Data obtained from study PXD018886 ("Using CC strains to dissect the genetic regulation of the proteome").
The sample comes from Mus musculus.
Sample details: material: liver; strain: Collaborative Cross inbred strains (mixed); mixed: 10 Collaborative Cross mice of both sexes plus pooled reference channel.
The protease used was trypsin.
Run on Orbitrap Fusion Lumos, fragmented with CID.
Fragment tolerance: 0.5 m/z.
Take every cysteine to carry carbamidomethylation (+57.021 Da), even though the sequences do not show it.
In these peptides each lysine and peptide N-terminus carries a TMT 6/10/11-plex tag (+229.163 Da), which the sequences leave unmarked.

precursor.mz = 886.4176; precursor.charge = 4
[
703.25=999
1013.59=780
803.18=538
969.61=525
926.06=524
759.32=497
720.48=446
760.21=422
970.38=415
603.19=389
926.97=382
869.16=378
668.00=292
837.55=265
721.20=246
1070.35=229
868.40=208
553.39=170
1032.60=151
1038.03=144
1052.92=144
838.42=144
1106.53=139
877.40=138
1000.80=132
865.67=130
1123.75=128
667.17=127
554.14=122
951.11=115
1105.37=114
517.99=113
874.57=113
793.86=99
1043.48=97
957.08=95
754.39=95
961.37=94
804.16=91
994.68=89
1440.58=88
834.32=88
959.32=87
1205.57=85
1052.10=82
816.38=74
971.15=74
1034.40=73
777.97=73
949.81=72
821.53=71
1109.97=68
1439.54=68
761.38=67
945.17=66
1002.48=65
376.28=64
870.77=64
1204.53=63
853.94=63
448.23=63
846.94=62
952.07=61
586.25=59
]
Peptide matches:
- FTEQVEAAVEALSSDPAQPM[Oxidation]DENEFIDASR picked at isotope +1: probable
Modified residues: oxidation on M20
Formula: C148[13C]4H234N37[15N]O57S
Theoretical neutral mass: 3540.6405 Da
Bond coverage: 10 of 29
Organism: Mus musculus
Residues the ladder does not order: F1-V5, E6-A7, E10-S13, P16-Q18, P19-N23, E24-I26, D27-R30
Annotation: y4 (448.23) | y7 +EFI (837.55) | y12 (1439.54) | y12 2+ (720.48) | y15 2+ +PAQ (868.40) | y16 2+ +D (926.06) | y17 2+ +S (969.61) | b5 (834.32) | b7 +EA (1034.40) | b8 2+ +A (553.39) | b9 +V (1204.53) | b13 2+ (803.18) | b18 2+ (1052.10) | b5-H2O (816.38) | y20 2+ or b8 (1105.37) | y7 13C (838.42)